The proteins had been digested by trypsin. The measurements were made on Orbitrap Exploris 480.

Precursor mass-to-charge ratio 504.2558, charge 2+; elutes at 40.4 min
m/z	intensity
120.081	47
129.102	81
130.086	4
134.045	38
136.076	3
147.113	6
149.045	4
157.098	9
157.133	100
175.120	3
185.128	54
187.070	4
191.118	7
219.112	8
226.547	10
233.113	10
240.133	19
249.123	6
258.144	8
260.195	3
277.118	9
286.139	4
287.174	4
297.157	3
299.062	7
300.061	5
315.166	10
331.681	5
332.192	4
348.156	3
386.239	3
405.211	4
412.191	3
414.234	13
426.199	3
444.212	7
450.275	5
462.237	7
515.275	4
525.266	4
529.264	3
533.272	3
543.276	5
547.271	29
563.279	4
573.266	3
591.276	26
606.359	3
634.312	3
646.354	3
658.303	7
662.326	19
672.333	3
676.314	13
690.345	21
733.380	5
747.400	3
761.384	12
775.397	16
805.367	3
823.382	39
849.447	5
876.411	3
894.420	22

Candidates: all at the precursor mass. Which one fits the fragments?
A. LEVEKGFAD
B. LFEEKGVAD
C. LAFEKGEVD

C. Matched b and y ions: 2 for A, 2 for B and 10 for C.

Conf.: very strong, 99%
Matched peaks: 134.05 y1 | 233.11 y2 | 547.27 y5 | 676.31 y6 | 823.38 y7 | 412.19 y7++ | 894.42 y8 | 185.13 b2 | 646.35 b6 | 775.40 b7 | 529.26 y5-H2O | 658.30 y6-H2O | 805.37 y7-H2O | 876.41 y8-H2O | 315.17 b6-NH3++ | 157.13 a2 | 747.40 a7 | 187.07 GE internal | 191.12 AF-CO internal | 219.11 AF internal | 240.13 EK-H2O internal | 249.12 FE-CO internal | 258.14 EK internal | 277.12 FE internal | 286.14 GEV internal | 348.16 AFE internal | 405.21 FEK internal | 414.23 KGEV internal | 462.24 FEKG internal | 120.08 imm. F